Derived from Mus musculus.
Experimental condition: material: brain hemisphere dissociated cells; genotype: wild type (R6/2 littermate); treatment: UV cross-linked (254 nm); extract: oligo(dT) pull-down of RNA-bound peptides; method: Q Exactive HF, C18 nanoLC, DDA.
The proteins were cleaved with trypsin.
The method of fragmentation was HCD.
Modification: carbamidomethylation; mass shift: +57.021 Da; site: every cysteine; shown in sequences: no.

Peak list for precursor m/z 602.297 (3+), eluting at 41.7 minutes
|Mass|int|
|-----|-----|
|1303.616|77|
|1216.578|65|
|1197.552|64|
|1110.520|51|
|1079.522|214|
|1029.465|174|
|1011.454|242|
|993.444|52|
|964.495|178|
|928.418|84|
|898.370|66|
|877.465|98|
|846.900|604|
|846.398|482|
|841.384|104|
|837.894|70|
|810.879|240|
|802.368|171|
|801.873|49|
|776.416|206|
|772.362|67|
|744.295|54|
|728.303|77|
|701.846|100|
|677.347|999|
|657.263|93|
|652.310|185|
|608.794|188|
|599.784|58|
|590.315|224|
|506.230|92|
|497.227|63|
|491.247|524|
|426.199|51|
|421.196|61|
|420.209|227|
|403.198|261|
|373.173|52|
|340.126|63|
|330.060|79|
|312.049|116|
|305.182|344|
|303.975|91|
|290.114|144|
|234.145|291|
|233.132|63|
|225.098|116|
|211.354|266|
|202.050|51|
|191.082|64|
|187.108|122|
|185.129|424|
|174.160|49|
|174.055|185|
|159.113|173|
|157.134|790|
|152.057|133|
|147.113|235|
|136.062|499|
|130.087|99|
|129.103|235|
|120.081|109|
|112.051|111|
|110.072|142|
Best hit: LAW[+31.9898]VSHDSTVSVADASK (high)
Modified residues: dioxidation on W3
Formula: C77H121N21O29
Calculated mass: 1803.8639 Da
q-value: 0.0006
Taxon: Mus musculus
Residues whose order the peaks leave open: none
Explained peaks: 110.072 immonium H; 129.103 y1-H2O; 130.087 y1-NH3; 147.113 y1; 157.134 a2; 159.113 int VS-CO; 185.129 b2; 187.108 int VS; 225.098 int SH; 234.145 y2; 290.114 int AW[+31.9898]; 305.182 y3; 340.126 int SHD; 373.173 int SVAD; 403.198 b3; 420.209 y4; 421.196 b7²⁺; 491.247 y5; 506.230 b9-H2O²⁺; 590.315 y6; 599.784 y12-H2O²⁺; 608.794 y12²⁺; 652.310 y13²⁺; 677.347 y7; 701.846 y14²⁺; 776.416 y8; 801.873 y15-H2O²⁺; 802.368 y15-NH3²⁺; 810.879 y15²⁺; 841.384 b7; 846.398 y16²⁺; 846.900 y16²⁺ 13C; 877.465 y9; 928.418 b8; 964.495 y10; 1011.454 b9-H2O; 1029.465 b9; 1079.522 y11; 1110.520 b10-H2O; 1197.552 b11-H2O; 1216.578 y12; 1303.616 y13